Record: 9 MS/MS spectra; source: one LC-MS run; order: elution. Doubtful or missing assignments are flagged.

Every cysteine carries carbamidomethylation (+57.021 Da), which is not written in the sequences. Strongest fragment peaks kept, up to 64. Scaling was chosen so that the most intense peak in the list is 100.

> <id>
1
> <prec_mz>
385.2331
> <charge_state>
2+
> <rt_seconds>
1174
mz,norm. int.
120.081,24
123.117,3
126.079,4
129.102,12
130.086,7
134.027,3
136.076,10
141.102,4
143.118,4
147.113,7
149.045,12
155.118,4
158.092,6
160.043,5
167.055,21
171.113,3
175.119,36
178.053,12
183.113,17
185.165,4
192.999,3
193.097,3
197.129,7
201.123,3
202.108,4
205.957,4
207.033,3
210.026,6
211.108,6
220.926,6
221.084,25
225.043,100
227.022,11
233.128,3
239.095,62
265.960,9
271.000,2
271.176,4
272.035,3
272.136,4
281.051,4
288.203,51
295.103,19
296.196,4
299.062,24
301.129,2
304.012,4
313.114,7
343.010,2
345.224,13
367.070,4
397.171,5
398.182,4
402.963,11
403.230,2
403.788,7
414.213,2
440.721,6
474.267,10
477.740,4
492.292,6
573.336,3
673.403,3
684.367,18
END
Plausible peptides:
1) LT[Dehydrated]VADIR | highly likely
Intensity explained: 18%; Bond coverage: 5 of 6; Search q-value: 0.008; Precursor neutral mass: 768.452 Da
Fragment ions: y1-NH3+ = 158.092 | y1+ = 175.119 | b2+ = 197.129 | y2-NH3+ = 271.176 | y2+ = 288.203 | b3+ = 296.196 | y3+ = 403.230 | y4+ = 474.267 | y5+ = 573.336

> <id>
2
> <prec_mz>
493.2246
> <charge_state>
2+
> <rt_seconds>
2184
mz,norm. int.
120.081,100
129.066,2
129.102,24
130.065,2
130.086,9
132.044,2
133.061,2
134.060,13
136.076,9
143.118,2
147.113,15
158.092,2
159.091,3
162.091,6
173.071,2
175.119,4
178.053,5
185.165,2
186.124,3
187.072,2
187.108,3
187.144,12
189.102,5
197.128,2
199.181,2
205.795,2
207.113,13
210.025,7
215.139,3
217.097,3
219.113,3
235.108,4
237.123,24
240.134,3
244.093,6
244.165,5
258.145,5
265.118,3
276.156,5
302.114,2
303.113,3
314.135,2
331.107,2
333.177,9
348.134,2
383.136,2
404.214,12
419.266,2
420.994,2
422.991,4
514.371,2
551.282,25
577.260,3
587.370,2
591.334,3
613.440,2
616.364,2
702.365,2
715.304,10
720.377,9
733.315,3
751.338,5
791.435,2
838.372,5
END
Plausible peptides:
1) FS[Dehydrated]AM[Oxidation]FQEK | less likely
Precursor neutral mass: 984.435 Da
Fragment ions: imm. F = 120.081 | y1-H2O+ = 129.102 | y1-NH3+ = 130.086 | y1+ = 147.113 | a2+ = 189.102 | b2+ = 217.097 | y2-H2O+ = 258.145 | y2+ = 276.156 | y3+ = 404.214 | y4+ = 551.282 | y6-H2O+ = 751.338 | y7+ = 838.372

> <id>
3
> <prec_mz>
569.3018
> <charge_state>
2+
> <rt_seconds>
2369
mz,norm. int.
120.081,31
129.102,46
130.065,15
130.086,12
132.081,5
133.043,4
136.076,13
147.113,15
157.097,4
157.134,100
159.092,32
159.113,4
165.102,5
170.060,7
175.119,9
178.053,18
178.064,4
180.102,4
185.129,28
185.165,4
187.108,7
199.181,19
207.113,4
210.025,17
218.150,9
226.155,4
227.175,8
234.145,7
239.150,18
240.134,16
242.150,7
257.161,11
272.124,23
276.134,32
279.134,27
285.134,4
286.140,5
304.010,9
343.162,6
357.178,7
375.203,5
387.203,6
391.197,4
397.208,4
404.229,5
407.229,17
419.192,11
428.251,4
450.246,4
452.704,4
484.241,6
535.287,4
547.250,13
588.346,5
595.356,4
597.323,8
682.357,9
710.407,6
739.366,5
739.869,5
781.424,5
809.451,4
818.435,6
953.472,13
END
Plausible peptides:
1) AIGDVFQKPY | almost certain
Intensity explained: 41%; Bond coverage: 7 of 9; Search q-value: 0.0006; Precursor neutral mass: 1136.589 Da
Fragment ions: imm. F = 120.081 | imm. Y = 136.076 | a2+ = 157.134 | b2+ = 185.129 | b3+ = 242.150 | GDV internal = 272.124 | y2+ = 279.134 | IGD internal = 286.140 | b4+ = 357.178 | VFQ internal = 375.203 | FQK internal = 404.229 | y3+ = 407.229 | GDVF internal = 419.192 | y4+ = 535.287 | y5+ = 682.357 | y6+ = 781.424 | y8+ = 953.472

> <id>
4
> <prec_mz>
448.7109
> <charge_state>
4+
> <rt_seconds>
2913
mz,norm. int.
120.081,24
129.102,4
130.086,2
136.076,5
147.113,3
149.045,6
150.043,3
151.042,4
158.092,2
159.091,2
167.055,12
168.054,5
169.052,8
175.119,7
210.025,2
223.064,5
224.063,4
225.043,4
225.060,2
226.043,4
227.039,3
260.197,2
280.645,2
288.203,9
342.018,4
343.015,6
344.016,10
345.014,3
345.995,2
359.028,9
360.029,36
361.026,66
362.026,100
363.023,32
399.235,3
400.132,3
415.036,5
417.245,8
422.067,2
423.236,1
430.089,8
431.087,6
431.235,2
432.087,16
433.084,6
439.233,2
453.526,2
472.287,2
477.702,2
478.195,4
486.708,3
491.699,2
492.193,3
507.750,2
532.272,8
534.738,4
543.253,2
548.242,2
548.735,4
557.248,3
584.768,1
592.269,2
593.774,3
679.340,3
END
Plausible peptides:
1) QKEGYGDALLFDELR with a calcium ion in place of two protons (+37.947 Da) (unlocalised) | about even
Precursor neutral mass: 1790.814 Da
Fragment ions: b2-H2O++ = 120.081 | imm. Y = 136.076 | y1-NH3+ = 158.092 | y1+ = 175.119 | y2+ = 288.203 | y3-H2O+ = 399.235 | b7-NH3++ = 400.132 | y3+ = 417.245 | b9-H2O++ = 491.699 | b9-NH3++ = 492.193 | y4+ = 532.272 | b10-H2O++ = 548.242 | b10-NH3++ = 548.735 | b10++ = 557.248 | y10-H2O++ = 584.768 | y10++ = 593.774 | y5+ = 679.340

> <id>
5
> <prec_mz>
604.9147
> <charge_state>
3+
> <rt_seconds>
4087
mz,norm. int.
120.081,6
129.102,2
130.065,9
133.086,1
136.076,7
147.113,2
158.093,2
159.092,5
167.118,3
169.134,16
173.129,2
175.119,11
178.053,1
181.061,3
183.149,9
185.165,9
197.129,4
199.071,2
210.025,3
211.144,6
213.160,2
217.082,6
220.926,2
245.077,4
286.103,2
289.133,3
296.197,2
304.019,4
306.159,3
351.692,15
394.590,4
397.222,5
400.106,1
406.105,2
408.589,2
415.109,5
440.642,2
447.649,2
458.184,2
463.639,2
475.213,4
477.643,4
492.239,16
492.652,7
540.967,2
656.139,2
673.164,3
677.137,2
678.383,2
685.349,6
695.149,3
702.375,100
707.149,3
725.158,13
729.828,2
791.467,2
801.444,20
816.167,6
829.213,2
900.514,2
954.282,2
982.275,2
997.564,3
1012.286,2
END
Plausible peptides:
1) DESAEACPVVPLWMR + an iron(III) ion in place of three protons (+52.911 Da) (site open) | highly likely
Precursor neutral mass: 1811.722 Da
Fragment ions: y1-NH3+ = 158.093 | imm. W = 159.092 | PV-CO internal = 169.134 | y1+ = 175.119 | PL-CO internal = 183.149 | PV internal = 197.129 | PL internal = 211.144 | a2+ = 217.082 | b2+ = 245.077 | y2-NH3+ = 289.133 | PVV internal = 296.197 | y2+ = 306.159 | y5++ = 351.692 | PLW internal = 397.222 | y3-NH3+ = 475.213 | y3+ = 492.239 | b6+ = 656.139 | y5-NH3+ = 685.349 | y5+ = 702.375 | y6+ = 801.444 | b7+ = 816.167 | y7+ = 900.514 | y8+ = 997.564 | b9+ = 1012.286

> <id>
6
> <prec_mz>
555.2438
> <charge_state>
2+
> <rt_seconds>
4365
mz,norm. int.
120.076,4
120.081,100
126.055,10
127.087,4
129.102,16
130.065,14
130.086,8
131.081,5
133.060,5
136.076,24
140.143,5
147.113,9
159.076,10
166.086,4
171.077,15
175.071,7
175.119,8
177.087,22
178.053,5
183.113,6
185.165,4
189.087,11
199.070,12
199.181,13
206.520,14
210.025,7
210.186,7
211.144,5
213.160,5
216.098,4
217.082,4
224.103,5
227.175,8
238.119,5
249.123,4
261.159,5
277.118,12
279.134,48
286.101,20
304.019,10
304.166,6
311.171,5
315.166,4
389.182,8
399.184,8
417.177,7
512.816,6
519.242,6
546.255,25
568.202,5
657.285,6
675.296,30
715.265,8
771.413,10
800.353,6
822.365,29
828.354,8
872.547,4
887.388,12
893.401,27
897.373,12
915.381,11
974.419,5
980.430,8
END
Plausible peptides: no confident match
Precursor neutral mass: 1108.473 Da

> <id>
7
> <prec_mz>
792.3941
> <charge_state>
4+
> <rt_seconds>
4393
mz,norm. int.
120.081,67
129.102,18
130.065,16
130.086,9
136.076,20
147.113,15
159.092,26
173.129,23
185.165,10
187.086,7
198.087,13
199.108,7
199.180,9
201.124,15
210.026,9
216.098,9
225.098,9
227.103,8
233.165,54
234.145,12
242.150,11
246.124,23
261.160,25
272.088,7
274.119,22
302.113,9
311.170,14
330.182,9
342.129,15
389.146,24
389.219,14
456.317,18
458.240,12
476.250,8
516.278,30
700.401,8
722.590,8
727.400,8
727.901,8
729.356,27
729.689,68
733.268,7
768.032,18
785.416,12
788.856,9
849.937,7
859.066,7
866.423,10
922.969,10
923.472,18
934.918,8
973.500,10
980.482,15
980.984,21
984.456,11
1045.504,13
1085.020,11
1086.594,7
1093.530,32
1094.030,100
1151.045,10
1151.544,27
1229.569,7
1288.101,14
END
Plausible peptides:
1) KTCGDVLDNLKGDCYQ[Deamidated]VLIEDCIPVLK | about even
2) KTCGDVLDN[Deamidated]LKGDCYQVLIEDCIPVLK | about even
Positional isomers that this scan does not fully resolve.
Precursor neutral mass: 3165.547 Da
Fragment ions, taking the likeliest candidate: y1-H2O+ = 129.102 | y1-NH3+ = 130.086 | imm. Y = 136.076 | y1+ = 147.113 | y4+ = 456.317 | b14++ = 788.856 | b16++ = 934.918 | y8+ = 973.500 | b17++ = 984.456 | y9+ = 1086.594

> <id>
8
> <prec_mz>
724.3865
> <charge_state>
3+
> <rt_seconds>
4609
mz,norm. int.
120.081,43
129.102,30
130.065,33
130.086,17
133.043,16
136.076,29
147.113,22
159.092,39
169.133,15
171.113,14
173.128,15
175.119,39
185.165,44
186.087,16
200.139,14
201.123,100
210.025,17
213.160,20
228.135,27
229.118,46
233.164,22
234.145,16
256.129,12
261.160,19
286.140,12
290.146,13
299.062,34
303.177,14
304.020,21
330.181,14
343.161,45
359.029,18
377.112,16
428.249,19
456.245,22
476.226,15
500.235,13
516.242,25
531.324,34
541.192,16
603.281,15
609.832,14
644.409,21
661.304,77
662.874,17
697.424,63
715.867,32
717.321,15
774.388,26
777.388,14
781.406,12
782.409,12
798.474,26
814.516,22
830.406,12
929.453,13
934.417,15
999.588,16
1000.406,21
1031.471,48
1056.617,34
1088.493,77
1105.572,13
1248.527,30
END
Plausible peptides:
1) NDM[Oxidation]LLNINVESLTPPVASVK via the M+1 peak | highly likely
Intensity explained: 13%; Bond coverage: 7 of 19; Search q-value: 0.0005; Precursor neutral mass: 2170.138 Da (M+1 peak)
Fragment ions: y1-H2O+ = 129.102 | y1-NH3+ = 130.086 | y1+ = 147.113 | b3+ = 377.112 | b5+ = 603.281 | y7+ = 697.424 | b6+ = 717.321 | y8+ = 798.474 | b7+ = 830.406

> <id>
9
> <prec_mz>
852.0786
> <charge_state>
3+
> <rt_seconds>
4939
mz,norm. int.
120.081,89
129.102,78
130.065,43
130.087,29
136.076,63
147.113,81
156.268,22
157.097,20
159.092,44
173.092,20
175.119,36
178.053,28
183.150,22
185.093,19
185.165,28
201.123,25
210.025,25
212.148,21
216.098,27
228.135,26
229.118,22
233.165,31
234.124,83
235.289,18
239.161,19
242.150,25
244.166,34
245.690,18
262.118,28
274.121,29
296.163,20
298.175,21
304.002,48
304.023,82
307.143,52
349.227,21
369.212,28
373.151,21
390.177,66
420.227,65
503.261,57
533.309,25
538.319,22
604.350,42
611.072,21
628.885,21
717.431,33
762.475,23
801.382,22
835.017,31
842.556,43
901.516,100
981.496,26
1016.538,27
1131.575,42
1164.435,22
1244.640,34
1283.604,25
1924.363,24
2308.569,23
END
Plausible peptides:
1) NFQILDM[Oxidation]ENTSLDDPSLAILCK via the M+1 peak | highly likely
2) NFQILDM[Oxidation]EN[Deamidated]TSLDDPSLAILCK | less likely
Either deamidation, or the instrument picked a heavier isotope.
Intensity explained: 53%; Bond coverage: 12 of 21; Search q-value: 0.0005; Precursor neutral mass: 2553.214 Da (M+1 peak)
Fragment ions, taking the likeliest candidate: imm. F = 120.081 | y1-H2O+ = 129.102 | y1-NH3+ = 130.087 | y1+ = 147.113 | PS-CO internal = 157.097 | PS internal = 185.093 | SL internal = 201.123 | NT internal = 216.098 | LD internal = 229.118 | a2+ = 234.124 | QI internal = 242.150 | b2+ = 262.118 | LC internal = 274.121 | PSL internal = 298.175 | y2+ = 307.143 | PSLA internal = 369.212 | b3-NH3+ = 373.151 | b3+ = 390.177 | y3+ = 420.227 | b4+ = 503.261 | y4+ = 533.309 | y5+ = 604.350 | y6+ = 717.431 | y8+ = 901.516 | y9+ = 1016.538 | y10+ = 1131.575

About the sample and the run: The biological source of the sample is Homo sapiens. Sample details: material: oocyte (single cell); time: metaphase II; treatment: in vivo maturation. Proteins were proteolysed with trypsin. These are HCD spectra acquired on Q Exactive HF.